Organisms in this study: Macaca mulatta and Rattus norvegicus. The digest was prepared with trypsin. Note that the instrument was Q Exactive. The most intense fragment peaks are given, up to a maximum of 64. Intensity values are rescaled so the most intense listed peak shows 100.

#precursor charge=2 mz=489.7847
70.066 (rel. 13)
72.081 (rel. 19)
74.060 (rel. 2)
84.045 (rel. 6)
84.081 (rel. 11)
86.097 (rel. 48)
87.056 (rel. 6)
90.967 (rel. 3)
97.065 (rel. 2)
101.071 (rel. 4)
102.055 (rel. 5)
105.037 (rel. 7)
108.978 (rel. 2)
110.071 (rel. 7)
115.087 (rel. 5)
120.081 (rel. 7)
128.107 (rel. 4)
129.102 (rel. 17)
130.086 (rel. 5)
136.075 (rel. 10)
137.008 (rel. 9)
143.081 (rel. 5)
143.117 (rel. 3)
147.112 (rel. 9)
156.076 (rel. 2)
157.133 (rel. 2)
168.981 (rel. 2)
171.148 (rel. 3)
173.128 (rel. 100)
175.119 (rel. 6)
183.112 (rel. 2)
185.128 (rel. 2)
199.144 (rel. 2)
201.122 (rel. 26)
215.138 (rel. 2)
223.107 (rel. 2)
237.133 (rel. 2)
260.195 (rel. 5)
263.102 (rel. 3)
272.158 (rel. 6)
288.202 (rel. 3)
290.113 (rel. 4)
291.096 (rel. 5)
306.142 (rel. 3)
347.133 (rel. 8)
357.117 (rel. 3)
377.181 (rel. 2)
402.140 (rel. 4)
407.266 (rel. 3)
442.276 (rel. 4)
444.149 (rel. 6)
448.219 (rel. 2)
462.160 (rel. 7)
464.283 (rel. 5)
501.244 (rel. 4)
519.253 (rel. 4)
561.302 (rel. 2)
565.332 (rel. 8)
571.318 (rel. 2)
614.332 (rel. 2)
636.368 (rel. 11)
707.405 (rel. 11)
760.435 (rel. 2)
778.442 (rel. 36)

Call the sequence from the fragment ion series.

Precursor record: m/z 489.7847 | charge 2+ | neutral mass 977.555 Da.

y ladder (C-terminus first), start = water + proton (19.018):
y1 147.112: +128.094 = K
y2 260.195: +113.083 = L/I
y3 407.266: +147.071 = F
y4 464.283: +57.017 = G
y5 565.332: +101.049 = T
y6 636.368: +71.036 = A
y7 707.405: +71.037 = A
y8 778.442: +71.037 = A
From the last y ion to the whole peptide (MH+): 200.12 = a mass that would fit L/I + S, or T + V

b series, reading in from the N-terminus, initial value a proton (1.007):
b2 201.122: +200.115 = a mass that would fit L/I + S, or T + V
b3 272.158: +71.036 = A

These singly charged ions give only part of the sequence: <gap 200.115>AAATGFLK. L is written for L/I.

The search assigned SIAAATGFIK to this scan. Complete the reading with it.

200.115 Da is SI, whose residues add up to 200.116.
Whole peptide: calculated 977.555 Da, measured 977.555.

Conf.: secure, 99%
Assigned peaks: 74.060 [imm T]; 84.081 [imm K-NH3]; 86.097 [imm L/I]; 115.087 [AA-CO internal]; 120.081 [imm F]; 129.102 [y1-H2O]; 130.086 [y1-NH3]; 143.081 [AA internal]; 147.112 [y1]; 157.133 [IA-CO internal]; 173.128 [a2]; 183.112 [b2-H2O]; 185.128 [IA internal]; 201.122 [b2]; 260.195 [y2]; 272.158 [b3]; 306.142 [TGF internal]; 377.181 [ATGF internal]; 407.266 [y3]; 464.283 [y4]; 565.332 [y5]; 636.368 [y6]; 707.405 [y7]; 760.435 [y8-H2O]; 778.442 [y8]